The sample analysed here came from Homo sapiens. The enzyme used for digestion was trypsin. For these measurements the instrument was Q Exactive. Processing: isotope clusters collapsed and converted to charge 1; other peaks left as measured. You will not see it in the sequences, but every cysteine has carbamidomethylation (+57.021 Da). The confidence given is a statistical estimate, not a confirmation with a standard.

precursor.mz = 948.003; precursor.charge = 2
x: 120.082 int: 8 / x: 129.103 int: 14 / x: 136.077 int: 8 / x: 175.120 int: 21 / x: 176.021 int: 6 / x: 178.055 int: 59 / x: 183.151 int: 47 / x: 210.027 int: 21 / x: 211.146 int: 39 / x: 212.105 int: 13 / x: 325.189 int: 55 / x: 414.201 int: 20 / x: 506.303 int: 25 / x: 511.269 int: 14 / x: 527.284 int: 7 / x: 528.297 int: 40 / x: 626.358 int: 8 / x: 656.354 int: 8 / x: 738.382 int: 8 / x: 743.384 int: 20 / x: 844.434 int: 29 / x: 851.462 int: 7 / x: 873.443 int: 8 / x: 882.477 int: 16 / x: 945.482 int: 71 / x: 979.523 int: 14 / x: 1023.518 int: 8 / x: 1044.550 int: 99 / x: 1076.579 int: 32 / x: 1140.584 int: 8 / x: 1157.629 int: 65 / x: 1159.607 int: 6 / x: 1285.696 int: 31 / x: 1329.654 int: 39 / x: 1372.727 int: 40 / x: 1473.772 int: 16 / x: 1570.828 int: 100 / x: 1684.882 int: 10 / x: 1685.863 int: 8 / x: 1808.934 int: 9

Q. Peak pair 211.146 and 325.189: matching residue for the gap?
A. With a residue mass of 114.043, asparagine (N) matches the gap of 114.043.

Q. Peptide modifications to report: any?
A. None.

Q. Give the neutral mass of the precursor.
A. Neutral mass: 1893.991 Da; formula: (m/z − 1.00728) × 2.

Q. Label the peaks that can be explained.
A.
y1 175.120
y4 528.297
y5 656.354
y6 743.384
y7 844.434
y8 945.482
y9 1044.550
y10 1157.629
y11 1285.696
y12 1372.727
y13 1473.772
y14 1570.828
y15 1684.882
b2 211.146
b3 325.189
b7 738.382
b8 851.462
y4-NH3 511.269
a2 183.151
internal NP 212.105
internal PTSQ 414.201
internal PTSQI 527.284
internal PTSQIV 626.358

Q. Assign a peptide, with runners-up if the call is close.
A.
- PINPTSQIVTTSQPQQR | 99%

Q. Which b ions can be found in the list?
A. b2, b3, b7 and b8.

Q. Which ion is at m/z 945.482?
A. Peak at m/z 945.482, assigned y8: the last 8 residues (TTSQPQQR), charge 1+.

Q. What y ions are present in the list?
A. y1, y4, y5, y6, y7, y8, y9, y10, y11, y12, y13, y14 and y15.